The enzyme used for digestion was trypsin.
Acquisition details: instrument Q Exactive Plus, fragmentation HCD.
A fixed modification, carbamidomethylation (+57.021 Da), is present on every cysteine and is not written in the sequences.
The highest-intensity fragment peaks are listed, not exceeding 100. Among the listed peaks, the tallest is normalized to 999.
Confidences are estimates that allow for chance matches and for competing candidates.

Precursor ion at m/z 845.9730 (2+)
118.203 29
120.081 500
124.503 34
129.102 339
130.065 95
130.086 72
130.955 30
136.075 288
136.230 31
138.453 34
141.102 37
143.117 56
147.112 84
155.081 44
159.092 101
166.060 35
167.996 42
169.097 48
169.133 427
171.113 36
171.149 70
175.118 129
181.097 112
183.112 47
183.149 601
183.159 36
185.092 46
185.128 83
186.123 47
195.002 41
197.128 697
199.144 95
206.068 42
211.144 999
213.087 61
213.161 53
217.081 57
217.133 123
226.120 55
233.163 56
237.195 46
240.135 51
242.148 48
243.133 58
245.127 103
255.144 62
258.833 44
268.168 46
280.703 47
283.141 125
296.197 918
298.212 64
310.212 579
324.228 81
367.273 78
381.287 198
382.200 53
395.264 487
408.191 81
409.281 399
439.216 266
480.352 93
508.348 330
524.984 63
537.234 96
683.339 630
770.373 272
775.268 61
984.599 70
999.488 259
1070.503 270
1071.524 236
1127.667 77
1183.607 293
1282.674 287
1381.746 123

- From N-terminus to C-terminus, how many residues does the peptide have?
  Length: 15 residues.

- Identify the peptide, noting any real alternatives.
  LPVVVLATQSPFYEK (confident)

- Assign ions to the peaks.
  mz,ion
211.144,b2
296.197,internal PVV
197.128,internal PV
683.339,y5
183.149,a2
310.212,b3
120.081,imm F
395.264,internal PVVV
169.133,internal PV-28
409.281,b4
129.102,y1-18
508.348,b5
1183.607,y10
136.075,imm Y
1282.674,y11
770.373,y6
1070.503,y9
439.216,y3
999.488,y8
381.287,a4
217.133,internal PF-28
1381.746,y12
245.127,internal PF
537.234,internal PFYE
199.144,internal VV
480.352,a5
147.112,y1
185.128,internal LA
408.191,internal PFY
130.086,y1-17
171.149,internal VV-28
298.212,internal VVV
213.161,internal VL
185.092,internal SP

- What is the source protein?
  Glutamine--fructose-6-phosphate aminotransferase [isomerizing] (glmS, D3PQA2, Meiothermus ruber), residues 510 to 524; number of other genes with the same peptide: 1.

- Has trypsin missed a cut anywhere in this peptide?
  No missed cleavages.